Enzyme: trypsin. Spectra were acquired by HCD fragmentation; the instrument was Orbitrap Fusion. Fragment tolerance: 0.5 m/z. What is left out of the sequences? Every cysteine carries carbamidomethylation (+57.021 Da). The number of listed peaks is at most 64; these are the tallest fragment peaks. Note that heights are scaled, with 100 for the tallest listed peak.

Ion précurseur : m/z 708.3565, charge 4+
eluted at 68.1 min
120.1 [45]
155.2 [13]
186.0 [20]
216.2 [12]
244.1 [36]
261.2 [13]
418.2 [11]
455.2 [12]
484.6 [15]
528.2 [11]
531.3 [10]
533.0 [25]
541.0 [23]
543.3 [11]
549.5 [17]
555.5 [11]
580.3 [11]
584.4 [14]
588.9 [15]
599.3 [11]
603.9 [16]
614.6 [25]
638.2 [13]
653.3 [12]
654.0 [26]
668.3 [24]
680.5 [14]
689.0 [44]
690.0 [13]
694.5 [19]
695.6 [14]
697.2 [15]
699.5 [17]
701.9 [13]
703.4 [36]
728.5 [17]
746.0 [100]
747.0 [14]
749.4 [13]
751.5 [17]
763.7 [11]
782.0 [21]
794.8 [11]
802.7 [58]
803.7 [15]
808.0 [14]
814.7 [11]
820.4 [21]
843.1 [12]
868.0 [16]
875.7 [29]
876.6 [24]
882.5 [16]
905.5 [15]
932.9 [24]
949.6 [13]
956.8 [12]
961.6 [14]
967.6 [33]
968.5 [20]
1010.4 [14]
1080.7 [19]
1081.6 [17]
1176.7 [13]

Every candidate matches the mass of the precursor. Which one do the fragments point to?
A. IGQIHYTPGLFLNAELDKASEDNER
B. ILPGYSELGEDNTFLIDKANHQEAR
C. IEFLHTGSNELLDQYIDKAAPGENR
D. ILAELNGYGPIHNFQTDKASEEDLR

A, namely IGQIHYTPGLFLNAELDKASEDNER. The b and y ions that match come to 22 for A, 1 for B, 3 for C and 4 for D.

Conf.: high, 99%
Identified fragments: 120.1 (F immonium), 418.2 (y_3), 484.6 (b_9²⁺), 531.3 (b_5-H2O), 541.0 (b_10²⁺), 549.5 (b_5), 588.9 (y_10²⁺), 614.6 (b_11²⁺), 653.3 (y_11²⁺), 689.0 (y_12²⁺), 694.5 (b_6-H2O), 746.0 (y_13²⁺), 749.4 (y_6), 763.7 (b_14²⁺), 802.7 (y_14²⁺), 820.4 (y_7), 875.7 (b_16-H2O²⁺ or y_15²⁺), 932.9 (y_16²⁺ or b_17-H2O²⁺), 949.6 (b_9-H2O), 967.6 (b_9), 968.5 (b_9 13C), 1080.7 (b_10), 1176.7 (y_10)